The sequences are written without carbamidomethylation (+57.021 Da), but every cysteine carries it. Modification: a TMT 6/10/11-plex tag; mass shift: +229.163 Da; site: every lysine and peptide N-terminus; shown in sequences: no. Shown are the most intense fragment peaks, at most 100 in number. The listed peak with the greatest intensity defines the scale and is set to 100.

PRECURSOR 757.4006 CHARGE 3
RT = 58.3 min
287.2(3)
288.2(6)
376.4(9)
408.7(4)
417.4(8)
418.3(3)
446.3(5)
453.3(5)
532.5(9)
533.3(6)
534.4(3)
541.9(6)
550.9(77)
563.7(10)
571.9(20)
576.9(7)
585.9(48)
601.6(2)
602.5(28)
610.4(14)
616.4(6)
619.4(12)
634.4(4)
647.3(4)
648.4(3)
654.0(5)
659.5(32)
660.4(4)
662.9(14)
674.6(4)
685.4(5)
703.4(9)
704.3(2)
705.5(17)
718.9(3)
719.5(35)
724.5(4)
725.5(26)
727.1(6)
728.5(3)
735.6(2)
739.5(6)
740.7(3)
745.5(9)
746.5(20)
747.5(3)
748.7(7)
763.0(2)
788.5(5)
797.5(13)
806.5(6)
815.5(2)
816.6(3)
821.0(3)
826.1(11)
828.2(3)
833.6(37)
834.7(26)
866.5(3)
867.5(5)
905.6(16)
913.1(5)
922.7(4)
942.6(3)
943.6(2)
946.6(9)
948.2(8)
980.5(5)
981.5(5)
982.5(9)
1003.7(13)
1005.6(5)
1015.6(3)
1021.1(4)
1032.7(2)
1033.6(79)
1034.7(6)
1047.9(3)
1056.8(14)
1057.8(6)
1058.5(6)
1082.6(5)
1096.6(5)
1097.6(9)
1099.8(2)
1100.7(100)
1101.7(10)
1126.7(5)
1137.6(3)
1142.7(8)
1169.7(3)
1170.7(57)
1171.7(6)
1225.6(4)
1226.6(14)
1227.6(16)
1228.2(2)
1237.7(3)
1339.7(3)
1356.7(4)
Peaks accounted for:
y1	376.4
y6^2	417.4
b2	446.3
y9^2	550.9
b9^2	585.9
y3	602.5
y10-H2O^2	610.4
b4	616.4
y10^2	619.4
b10^2	634.4
y4	659.5
y4+i	660.4
b11^2	662.9
b5-H2O	685.4
b5	703.4
b5+i	704.3
y5-H2O	728.5
y5	746.5
y5+i	747.5
b13^2	763.0
b14-H2O^2	797.5
y6-H2O	815.5
b15-H2O^2	826.1
y14^2	828.2
y6	833.6
b7	905.6
y16^2	913.1
y7	946.6
b17^2	948.2
y8	1003.7
b8-H2O	1015.6
b8	1033.6
b8+i	1034.7
y9	1100.7
y9+i	1101.7
b9	1170.7
b9+i	1171.7
y10	1237.7
Best hit: SEGLSMAQHPGLSSGPEK - 99%
Modified residues: only the fixed ones | Monoisotopic mass: 2269.1778 Da | Precursor mass error: +0.9 ppm | Intensity explained: 62% | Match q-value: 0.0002 | Protein match: rRNA methyltransferase 1, mitochondrial (MRM1, Q6IN84) | Residues: 330-347 | Species: Homo sapiens | Precursor neutral mass: 2269.180 Da

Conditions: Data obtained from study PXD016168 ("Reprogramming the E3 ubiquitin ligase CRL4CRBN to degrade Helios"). This one is from Homo sapiens. The proteins had been digested by trypsin. Spectra from Orbitrap Fusion Lumos, fragmentation method CID. Fragments were measured at unit resolution, so match them within 0.5 m/z.